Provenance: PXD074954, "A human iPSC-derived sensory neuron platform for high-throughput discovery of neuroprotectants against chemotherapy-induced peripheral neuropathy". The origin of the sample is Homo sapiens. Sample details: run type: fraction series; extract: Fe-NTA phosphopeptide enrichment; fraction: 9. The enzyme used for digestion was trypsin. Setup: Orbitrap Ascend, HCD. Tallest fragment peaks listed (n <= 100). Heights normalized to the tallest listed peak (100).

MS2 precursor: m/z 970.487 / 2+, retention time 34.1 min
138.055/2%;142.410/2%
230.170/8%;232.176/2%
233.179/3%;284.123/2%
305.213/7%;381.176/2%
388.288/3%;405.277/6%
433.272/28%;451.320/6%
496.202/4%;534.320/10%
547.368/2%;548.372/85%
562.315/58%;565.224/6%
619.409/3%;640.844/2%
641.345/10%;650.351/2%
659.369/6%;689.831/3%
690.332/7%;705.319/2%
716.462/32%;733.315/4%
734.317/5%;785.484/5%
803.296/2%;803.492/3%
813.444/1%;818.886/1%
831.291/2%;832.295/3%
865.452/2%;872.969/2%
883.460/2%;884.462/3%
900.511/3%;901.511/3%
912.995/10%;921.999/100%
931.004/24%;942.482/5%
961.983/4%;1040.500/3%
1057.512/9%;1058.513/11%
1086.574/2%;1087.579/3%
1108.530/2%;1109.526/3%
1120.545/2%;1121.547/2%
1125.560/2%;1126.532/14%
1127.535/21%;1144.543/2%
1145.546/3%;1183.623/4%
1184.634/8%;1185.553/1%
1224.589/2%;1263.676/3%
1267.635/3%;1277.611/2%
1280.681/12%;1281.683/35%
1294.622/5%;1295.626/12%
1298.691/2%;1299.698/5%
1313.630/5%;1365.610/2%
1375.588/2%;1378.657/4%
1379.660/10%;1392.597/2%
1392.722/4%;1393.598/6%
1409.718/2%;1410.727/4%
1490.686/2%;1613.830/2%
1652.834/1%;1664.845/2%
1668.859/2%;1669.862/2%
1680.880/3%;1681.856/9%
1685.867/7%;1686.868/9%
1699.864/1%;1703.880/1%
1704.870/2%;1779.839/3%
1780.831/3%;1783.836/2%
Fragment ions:
y2	548.372
b2	562.315
y4	716.462
b1	433.272
y7	1127.535
b8-98	1126.532
y10-98	1280.681
b7 13C	1058.513
a2	534.320
b7	1057.512
tag ion	305.213
b3	659.369
y1	451.320
a1	405.277
b10-98	1294.622
y5-98	785.484
b6	942.482
internal PPGED	496.202
y10	1378.657
y9-98	1183.623
y6-98 13C	901.511
y6-98	900.511
y10^2	689.831
y7-18	1109.526
y3	619.409
y10-98^2	640.844
y5	883.460
y8-98	1086.574
internal EPPG	381.176
internal PGE	284.123
b10	1392.597
y11-98	1409.718
y5-18	865.452
b5	813.444
Peptide: (tmtpro)-QEPPGEDS(ph)PAPK(tmtpro) (99%)
PTMs: a TMTpro tag on the N-terminus, phosphorylation on S8 and a TMTpro tag on K12
Chemical formula: C69[13C]14H133N16[15N]4O30P
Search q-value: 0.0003
Protein: Class E basic helix-loop-helix protein 41 (BHLHE41, Q9C0J9)
Species: Homo sapiens
Observed mass: 1938.959 Da
Stretches of unproven order: P4-G5